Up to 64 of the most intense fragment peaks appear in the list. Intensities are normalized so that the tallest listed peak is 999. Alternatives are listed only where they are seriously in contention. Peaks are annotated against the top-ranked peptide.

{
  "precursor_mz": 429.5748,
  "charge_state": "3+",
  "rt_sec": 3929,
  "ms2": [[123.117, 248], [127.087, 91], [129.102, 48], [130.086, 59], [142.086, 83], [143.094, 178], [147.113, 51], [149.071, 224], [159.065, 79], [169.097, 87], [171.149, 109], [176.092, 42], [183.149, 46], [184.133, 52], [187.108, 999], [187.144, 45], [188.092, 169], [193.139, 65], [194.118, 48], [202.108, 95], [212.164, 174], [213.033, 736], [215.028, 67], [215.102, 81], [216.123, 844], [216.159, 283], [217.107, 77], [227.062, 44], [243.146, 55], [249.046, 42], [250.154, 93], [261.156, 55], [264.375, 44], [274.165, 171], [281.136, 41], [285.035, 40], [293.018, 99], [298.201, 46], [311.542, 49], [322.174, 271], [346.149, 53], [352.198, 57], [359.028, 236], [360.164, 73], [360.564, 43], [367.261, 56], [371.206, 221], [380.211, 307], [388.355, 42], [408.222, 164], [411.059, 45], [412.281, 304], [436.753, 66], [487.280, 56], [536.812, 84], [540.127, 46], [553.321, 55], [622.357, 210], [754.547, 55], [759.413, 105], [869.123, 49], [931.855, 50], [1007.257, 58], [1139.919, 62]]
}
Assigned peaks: {"129.102": "y1-H2O", "130.086": "y1-NH3", "147.113": "y1", "187.108": "a2", "215.102": "b2", "243.146": "y3-H2O", "261.156": "y3", "352.198": "int. TLH", "371.206": "y7-H2O(2+)", "380.211": "y7(2+)", "408.222": "y4", "436.753": "y8(2+)", "487.280": "y9(2+)", "536.812": "y10(2+)", "622.357": "y6", "759.413": "y7"}
Possible identities:
1. DVVTLHTIFGGK	secure
Error: -0.4 ppm
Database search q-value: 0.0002
Protein's organism: Candidatus Thiodictyon
Measured neutral mass: 1285.703 Da
Order taken from the database: D1-V2, T7-I8

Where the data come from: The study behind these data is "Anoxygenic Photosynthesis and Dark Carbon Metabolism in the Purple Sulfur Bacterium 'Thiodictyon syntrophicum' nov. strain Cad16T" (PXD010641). The sample was prepared from Candidatus Thiodictyon syntrophicum str. Cad16. Recorded for this sample: strain: Cad16T; genome: GCA_002813775.1; material: cells from in situ dialysis bag culture; medium: autotrophic Pfennig's medium II; setting: Lake Cadagno chemocline, in situ. The proteins underwent trypsin digestion. Spectra were acquired by HCD fragmentation; the instrument was Q Exactive.